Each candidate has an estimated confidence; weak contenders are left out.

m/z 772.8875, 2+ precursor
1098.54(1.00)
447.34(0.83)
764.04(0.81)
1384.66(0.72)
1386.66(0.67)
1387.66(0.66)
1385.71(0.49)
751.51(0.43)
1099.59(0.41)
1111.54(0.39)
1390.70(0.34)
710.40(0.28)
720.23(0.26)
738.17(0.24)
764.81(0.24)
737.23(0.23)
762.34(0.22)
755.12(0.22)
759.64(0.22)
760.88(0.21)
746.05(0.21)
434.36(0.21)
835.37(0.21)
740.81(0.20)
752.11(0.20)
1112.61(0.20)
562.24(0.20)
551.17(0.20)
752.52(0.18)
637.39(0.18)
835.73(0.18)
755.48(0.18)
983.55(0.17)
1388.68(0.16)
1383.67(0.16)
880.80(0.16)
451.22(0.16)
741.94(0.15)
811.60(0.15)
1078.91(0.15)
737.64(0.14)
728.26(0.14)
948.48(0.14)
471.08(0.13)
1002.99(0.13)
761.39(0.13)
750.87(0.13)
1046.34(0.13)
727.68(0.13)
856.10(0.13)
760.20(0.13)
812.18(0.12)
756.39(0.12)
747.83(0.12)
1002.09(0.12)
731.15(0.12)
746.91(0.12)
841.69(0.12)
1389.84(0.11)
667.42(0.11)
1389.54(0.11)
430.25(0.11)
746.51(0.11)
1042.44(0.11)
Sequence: (+304.21)-EYLC(+57.02)LDNSAR (confident)
Modifications: a TMTpro tag on the N-terminus and carbamidomethylation on C4
Calculated mass: 1543.7625 Da
Matched intensity: 32%
Cleavages seen: 5 of 9
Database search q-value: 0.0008
From protein: Cell surface hyaluronidase CEMIP2 (CEMIP2, Q9UHN6)
Protein's organism: Homo sapiens
Measured neutral mass: 1543.760 Da
Marked peaks:
430.25 → y4-NH3
434.36 → b1
447.34 → y4
562.24 → y5
710.40 → b3
764.04 → p-H2O 2+
835.37 → y7
948.48 → y8
983.55 → b5
1098.54 → b6
1099.59 → b6 iso1
1111.54 → y9
1112.61 → y9 iso1

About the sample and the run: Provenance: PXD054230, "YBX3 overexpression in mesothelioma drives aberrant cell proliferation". The sample derives from Homo sapiens. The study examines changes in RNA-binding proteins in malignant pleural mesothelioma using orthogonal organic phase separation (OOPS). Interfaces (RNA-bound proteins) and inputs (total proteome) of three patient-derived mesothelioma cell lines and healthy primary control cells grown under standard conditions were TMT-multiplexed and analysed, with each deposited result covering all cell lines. Recorded for this sample: material: cultured cells; extract: OOPS interface (RNA-bound proteins); mixed conditions: mesothelioma patient-derived cell lines 7T, 8T, 13T and healthy primary control cells. Cleavage enzyme: trypsin. The instrument was Orbitrap Fusion Lumos, and the fragmentation method was CID. Expect fragment mass errors of up to 0.5 m/z.